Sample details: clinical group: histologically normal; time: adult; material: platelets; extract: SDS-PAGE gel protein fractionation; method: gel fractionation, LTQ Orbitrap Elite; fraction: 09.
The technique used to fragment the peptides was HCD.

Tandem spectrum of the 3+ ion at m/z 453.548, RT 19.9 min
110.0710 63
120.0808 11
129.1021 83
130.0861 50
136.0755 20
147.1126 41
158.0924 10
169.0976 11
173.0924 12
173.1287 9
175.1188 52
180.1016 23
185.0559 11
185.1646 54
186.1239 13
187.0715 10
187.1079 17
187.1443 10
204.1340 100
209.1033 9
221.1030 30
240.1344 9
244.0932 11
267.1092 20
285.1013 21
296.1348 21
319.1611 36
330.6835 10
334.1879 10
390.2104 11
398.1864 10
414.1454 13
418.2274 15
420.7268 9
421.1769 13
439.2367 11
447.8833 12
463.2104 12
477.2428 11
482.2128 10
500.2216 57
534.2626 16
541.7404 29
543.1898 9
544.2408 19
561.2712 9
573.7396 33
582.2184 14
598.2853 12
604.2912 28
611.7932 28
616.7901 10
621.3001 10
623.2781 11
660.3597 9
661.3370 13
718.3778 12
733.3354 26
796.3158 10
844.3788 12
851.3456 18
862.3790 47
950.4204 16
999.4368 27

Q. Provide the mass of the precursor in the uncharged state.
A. 1357.622 Da, calculated as (m/z − 1.00728) × 3.

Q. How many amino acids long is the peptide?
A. Residue count: 12.

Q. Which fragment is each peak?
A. [(147.1126, "y1 +K"), (204.1340, "y2 +G"), (319.1611, "y3 +D"), (418.2274, "y4 +V"), (604.2912, "y6 +GE"), (733.3354, "y7 +E"), (862.3790, "y8 +E"), (999.4368, "y9 +H"), (500.2216, "y9(2+)"), (573.7396, "y10(2+) +M[Oxidation]"), (129.1021, "y1-18"), (130.0861, "y1-17"), (186.1239, "y2-18"), (187.1079, "y2-17"), (541.7404, "y10-64(2+)"), (185.1646, "a2"), (187.0715, "internal EG"), (267.1092, "internal HE"), (285.1013, "internal M[Oxidation]H"), (398.1864, "internal IM[Oxidation]H"), (414.1454, "internal M[Oxidation]HE"), (543.1898, "internal M[Oxidation]HEE"), (110.0710, "imm H")]

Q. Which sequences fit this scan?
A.
* VIM[Oxidation]HEEGEVDGK, probability 0.99